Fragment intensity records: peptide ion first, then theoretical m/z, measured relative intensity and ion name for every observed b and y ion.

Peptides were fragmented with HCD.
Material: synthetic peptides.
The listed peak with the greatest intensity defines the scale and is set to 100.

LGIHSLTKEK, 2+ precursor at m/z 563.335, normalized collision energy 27
(147.11, 27.0) [y1]  (171.11, 3.0) [b2]  (276.16, 16.0) [y2]  (284.20, 3.0) [b3]  (404.25, 8.0) [y3]  (421.26, 33.0) [b4]
(421.74, 100.0) [y7++]  (425.76, 3.0) [b8++]  (478.28, 37.0) [y8++]  (490.28, 16.0) [b9++]  (505.30, 12.0) [y4]  (506.79, 55.0) [y9++]
(508.29, 13.0) [b5]  (618.38, 14.0) [y5]  (621.37, 11.0) [b6]  (705.41, 72.0) [y6]  (722.42, 12.0) [b7]  (842.47, 39.0) [y7]
(850.51, 15.0) [b8]  (955.56, 3.0) [y8]  (979.56, 21.0) [b9]  (1012.58, 4.0) [y9]

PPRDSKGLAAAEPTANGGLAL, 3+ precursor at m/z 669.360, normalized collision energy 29
(132.10, 26.0) [y1]  (203.14, 28.0) [y2]  (341.19, 1.0) [b6++]  (426.24, 2.0) [b8++]  (461.76, 3.0) [b9++]  (466.24, 3.0) [b4]
(497.28, 3.0) [b10++]  (532.80, 6.0) [b11++]  (553.27, 2.0) [b5]  (597.32, 23.0) [b12++]  (645.84, 4.0) [b13++]  (681.37, 2.0) [b6]
(696.37, 14.0) [b14++]  (731.89, 26.0) [b15++]  (788.91, 7.0) [b16++]  (817.42, 5.0) [b17++]  (845.93, 100.0) [b18++]  (851.47, 4.0) [b8]
(902.47, 27.0) [b19++]  (922.51, 3.0) [b9]  (937.99, 9.0) [b20++]  (993.55, 3.0) [b10]  (1064.58, 2.0) [b11]  (1193.63, 9.0) [b12]

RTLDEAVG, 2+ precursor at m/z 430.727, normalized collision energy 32
(175.11, 10.0) [y2]  (371.24, 3.0) [b3]  (486.27, 22.0) [b4]  (615.31, 80.0) [b5]  (686.35, 100.0) [b6]

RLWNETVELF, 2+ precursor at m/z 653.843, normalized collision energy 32
(166.09, 24.0) [y1]  (270.19, 1.0) [b2]  (279.17, 16.0) [y2]  (350.18, 2.0) [b5++]  (400.71, 5.0) [b6++]  (456.27, 3.0) [b3]
(570.31, 4.0) [b4]  (699.36, 12.0) [b5]  (800.40, 24.0) [b6]  (899.47, 30.0) [b7]  (1028.52, 100.0) [b8]  (1141.60, 11.0) [b9]

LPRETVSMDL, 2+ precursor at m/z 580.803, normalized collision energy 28
(132.10, 50.0) [y1]  (247.13, 89.0) [y2]  (378.17, 7.0) [y3]  (392.22, 11.0) [b7++]  (457.74, 8.0) [b8++]  (515.26, 49.0) [b9++]
(597.34, 10.0) [b5]  (696.40, 62.0) [b6]  (783.44, 68.0) [b7]  (914.48, 83.0) [b8]  (1029.50, 100.0) [b9]  (1047.51, 14.0) [y9]

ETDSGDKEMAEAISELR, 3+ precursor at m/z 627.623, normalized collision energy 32
(175.12, 12.0) [y1]  (231.10, 7.0) [b2]  (288.20, 30.0) [y2]  (309.18, 4.0) [y5++]  (346.12, 1.0) [b3]  (417.25, 12.0) [y3]
(504.28, 100.0) [y4]  (532.71, 1.0) [b10++]  (597.23, 2.0) [b11++]  (617.36, 54.0) [y5]  (638.83, 4.0) [y11++]  (688.40, 54.0) [y6]
(696.35, 1.0) [y12++]  (724.86, 4.0) [y13++]  (733.30, 2.0) [b7]  (768.37, 8.0) [y14++]  (817.44, 28.0) [y7]  (825.89, 16.0) [y15++]
(862.34, 6.0) [b8]  (876.41, 3.0) [y16++]  (888.48, 16.0) [y8]  (993.38, 3.0) [b9]  (1019.52, 7.0) [y9]  (1064.42, 4.0) [b10]
(1148.56, 6.0) [y10]  (1193.46, 2.0) [b11]  (1264.50, 3.0) [b12]

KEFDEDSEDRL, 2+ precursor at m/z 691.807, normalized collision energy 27
(258.14, 8.3) [b2]  (288.20, 16.7) [y2]  (403.23, 16.7) [y3]  (520.24, 25.0) [b4]  (619.30, 33.3) [y5]  (626.26, 16.7) [b10++]
(734.33, 25.0) [y6]  (764.31, 16.7) [b6]  (863.37, 41.7) [y7]  (978.40, 25.0) [y8]  (980.38, 8.3) [b8]  (1095.41, 8.3) [b9]
(1125.47, 100.0) [y9]  (1254.51, 66.7) [y10]

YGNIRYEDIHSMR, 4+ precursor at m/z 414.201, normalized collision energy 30
(175.12, 24.0) [y1]  (221.09, 7.0) [b2]  (265.63, 96.0) [y4++]  (306.16, 8.0) [y2]  (322.17, 83.0) [y5++]  (335.14, 2.0) [b3]
(379.68, 2.0) [y6++]  (393.19, 100.0) [y3]  (450.21, 2.0) [b11+++]  (478.57, 7.0) [y11+++]  (497.58, 72.0) [y12+++]  (525.74, 2.0) [y8++]
(530.25, 50.0) [y4]  (603.79, 3.0) [y9++]  (643.33, 7.0) [y5]  (660.33, 9.0) [y10++]  (758.36, 6.0) [y6]  (1011.45, 3.0) [b8]